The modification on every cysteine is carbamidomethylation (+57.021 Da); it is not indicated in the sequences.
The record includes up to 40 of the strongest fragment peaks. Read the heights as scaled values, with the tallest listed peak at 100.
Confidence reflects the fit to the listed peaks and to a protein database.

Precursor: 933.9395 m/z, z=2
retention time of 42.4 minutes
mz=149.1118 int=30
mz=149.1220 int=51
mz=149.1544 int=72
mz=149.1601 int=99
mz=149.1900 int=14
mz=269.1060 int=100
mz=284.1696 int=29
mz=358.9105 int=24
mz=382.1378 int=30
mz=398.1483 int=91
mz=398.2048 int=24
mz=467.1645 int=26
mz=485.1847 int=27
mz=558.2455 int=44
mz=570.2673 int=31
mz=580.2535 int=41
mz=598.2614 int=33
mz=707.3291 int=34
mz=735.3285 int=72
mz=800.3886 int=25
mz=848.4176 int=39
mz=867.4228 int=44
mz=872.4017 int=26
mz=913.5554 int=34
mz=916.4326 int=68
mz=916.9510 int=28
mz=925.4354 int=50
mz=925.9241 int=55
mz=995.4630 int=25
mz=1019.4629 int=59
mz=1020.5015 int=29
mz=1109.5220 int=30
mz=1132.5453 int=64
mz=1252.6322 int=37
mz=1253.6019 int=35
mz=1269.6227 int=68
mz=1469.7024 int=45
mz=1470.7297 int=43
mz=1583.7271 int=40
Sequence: MHESLHLFNSICNHK (prob. 0.98)
Elemental formula: C80H123N25O23S2; Mass error: -1.1 ppm; Share of listed intensity explained: 54%; Bonds covered: 10 of 14; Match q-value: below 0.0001; Observed mass: 1865.864 Da; Residues whose order the peaks leave open: M1-H2, S10-I11, C12-N13, H14-K15
Matched peaks:
mz=149.1118 int=30 unknown
mz=149.1220 int=51 unknown
mz=149.1544 int=72 unknown
mz=149.1601 int=99 unknown
mz=149.1900 int=14 unknown
mz=269.1060 int=100 b2
mz=284.1696 int=29 y2
mz=358.9105 int=24 unknown
mz=382.1378 int=30 unknown
mz=398.1483 int=91 b3
mz=398.2048 int=24 unknown
mz=467.1645 int=26 b4-H2O
mz=485.1847 int=27 b4
mz=558.2455 int=44 y4
mz=570.2673 int=31 a5
mz=580.2535 int=41 b5-H2O
mz=598.2614 int=33 b5
mz=707.3291 int=34 a6
mz=735.3285 int=72 b6
mz=800.3886 int=25 unknown
mz=848.4176 int=39 b7
mz=867.4228 int=44 unknown
mz=872.4017 int=26 y7
mz=913.5554 int=34 unknown
mz=916.4326 int=68 unknown
mz=916.9510 int=28 unknown
mz=925.4354 int=50 p-NH3 2+
mz=925.9241 int=55 unknown
mz=995.4630 int=25 b8
mz=1019.4629 int=59 y8
mz=1020.5015 int=29 unknown
mz=1109.5220 int=30 b9
mz=1132.5453 int=64 y9
mz=1252.6322 int=37 unknown
mz=1253.6019 int=35 unknown
mz=1269.6227 int=68 y10
mz=1469.7024 int=45 unknown
mz=1470.7297 int=43 unknown
mz=1583.7271 int=40 b13

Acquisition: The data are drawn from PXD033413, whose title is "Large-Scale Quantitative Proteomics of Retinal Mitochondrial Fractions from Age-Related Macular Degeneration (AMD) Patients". The sample under study is from Homo sapiens. The sample: material: retinal pigment epithelium, organelle-enriched fraction; clinical group: early AMD (Minnesota Grading System stage 2). Proteins were subjected to digestion with trypsin. Spectra were acquired on Orbitrap Fusion Lumos.